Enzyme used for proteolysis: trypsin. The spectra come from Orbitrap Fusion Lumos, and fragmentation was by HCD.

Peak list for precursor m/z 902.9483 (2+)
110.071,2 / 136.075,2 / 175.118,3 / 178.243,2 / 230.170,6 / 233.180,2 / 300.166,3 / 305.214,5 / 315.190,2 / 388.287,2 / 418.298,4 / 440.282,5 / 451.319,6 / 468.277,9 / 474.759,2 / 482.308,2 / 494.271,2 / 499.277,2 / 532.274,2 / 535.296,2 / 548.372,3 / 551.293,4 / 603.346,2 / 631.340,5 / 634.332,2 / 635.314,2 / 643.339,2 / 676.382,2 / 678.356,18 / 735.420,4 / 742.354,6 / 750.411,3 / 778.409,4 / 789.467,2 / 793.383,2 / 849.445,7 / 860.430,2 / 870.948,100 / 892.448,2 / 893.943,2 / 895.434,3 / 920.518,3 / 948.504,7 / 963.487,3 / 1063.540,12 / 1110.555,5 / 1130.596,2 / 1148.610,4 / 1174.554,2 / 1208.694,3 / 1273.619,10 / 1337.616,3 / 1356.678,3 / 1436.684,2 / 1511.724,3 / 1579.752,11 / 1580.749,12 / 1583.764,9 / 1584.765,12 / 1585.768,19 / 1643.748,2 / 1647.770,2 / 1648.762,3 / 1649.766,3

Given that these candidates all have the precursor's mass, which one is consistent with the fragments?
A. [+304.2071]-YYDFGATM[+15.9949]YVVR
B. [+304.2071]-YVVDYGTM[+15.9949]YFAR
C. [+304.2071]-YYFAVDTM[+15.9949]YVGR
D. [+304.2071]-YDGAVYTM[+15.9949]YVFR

[+304.2071]-YYFAVDTM[+15.9949]YVGR (C). In terms of matched b and y ions, the counts are 5 for A, 3 for B, 11 for C and 3 for D.

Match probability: 0.99
Peak assignments:
136.075: Y immonium
175.118: y1
305.214: whole tag
440.282: a1
468.277: b1
494.271: y4
603.346: a2
631.340: b2
678.356: y6-CH4SO
742.354: y6
750.411: a3
778.409: b3
793.383: y7-CH4SO
849.445: b4
870.948: p-CH4SO^2+
892.448: y8-CH4SO
893.943: p-H2O^2+
920.518: a5
948.504: b5
963.487: y9-CH4SO
1063.540: b6
1110.555: y10-CH4SO
1174.554: y10
1273.619: y11-CH4SO
1337.616: y11